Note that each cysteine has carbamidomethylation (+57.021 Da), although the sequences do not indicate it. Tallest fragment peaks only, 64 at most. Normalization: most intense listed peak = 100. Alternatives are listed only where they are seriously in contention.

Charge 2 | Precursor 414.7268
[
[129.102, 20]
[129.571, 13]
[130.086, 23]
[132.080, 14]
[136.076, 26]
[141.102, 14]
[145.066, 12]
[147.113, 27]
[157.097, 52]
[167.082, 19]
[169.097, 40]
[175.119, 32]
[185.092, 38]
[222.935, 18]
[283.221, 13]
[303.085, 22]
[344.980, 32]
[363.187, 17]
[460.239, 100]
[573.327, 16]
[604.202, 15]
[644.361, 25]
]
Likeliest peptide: SPALPSEK (prob. 98%)
PTMs: none
Formula: C36H61N9O13
Calculated monoisotopic mass: 827.4389 Da
Share of listed intensity explained: 66%
Cleavages seen: 5 of 7
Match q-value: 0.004
Protein's organism: Aspergillus fumigatus
Stretches of unproven order: S1-P2, S6-E7
Marked peaks: 129.10 -> y1-18 | 130.09 -> y1-17 | 141.10 -> internal PA-28 | 147.11 -> y1 | 157.10 -> a2 | 167.08 -> b2-18 | 169.10 -> internal PA | 185.09 -> b2 | 363.19 -> y3 | 460.24 -> y4 | 573.33 -> y5 | 644.36 -> y6

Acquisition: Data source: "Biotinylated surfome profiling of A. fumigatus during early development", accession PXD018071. In terms of species, the sample is from Aspergillus fumigatus CEA10. Recorded for this sample: strain: CEA10; extract: SDS buffer extract. The sample was digested using trypsin. Which instrument? Q Exactive HF.